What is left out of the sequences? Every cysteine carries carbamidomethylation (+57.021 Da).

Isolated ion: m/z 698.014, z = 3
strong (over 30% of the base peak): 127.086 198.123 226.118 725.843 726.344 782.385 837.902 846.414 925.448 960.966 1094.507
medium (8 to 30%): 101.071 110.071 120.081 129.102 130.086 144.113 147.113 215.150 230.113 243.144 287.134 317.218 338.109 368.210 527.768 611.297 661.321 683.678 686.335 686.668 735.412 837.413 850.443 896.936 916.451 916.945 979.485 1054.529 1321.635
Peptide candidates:
1) (carb)-KAGTQIENIDEDFRDGLK - 0.98
Matched intensity: 71%
Backbone bonds with an ion: 13 of 17
From protein: Alpha-actinin-4 (ACTN4, O43707)
Position in protein: 66-83
Organism: Homo sapiens
Order not shown by the fragments: N8-I9, F13-D15, G16-L17
Ions assigned:
101.07 immonium Q
120.08 immonium F
129.10 y1-H2O
130.09 y1-NH3
144.11 a1
147.11 y1
215.15 a2
226.12 b2-NH3
230.11 int. TQ
243.14 b2
287.13 int. GTQ
317.22 y3
368.21 y6++
661.32 y11++
725.84 y12++
726.34 y12++ iso1
735.41 y6
782.39 y13++
837.41 y14-H2O++
837.90 y14-NH3++
846.41 y14++
850.44 y7
896.94 y15++
916.45 y16-H2O++
916.95 y16-H2O++ iso1
925.45 y16++
960.97 y17++
979.49 y8
1094.51 y9
1321.64 y11

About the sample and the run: Source species: Homo sapiens. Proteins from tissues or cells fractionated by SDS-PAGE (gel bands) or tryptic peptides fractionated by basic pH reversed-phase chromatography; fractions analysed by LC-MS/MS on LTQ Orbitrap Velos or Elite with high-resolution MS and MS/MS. Sample details: clinical group: histologically normal; time: adult; material: kidney; extract: SDS-PAGE gel protein fractionation; method: gel fractionation, LTQ Orbitrap Velos; fraction: 28. Proteins were digested with trypsin. Fragmentation was done with HCD.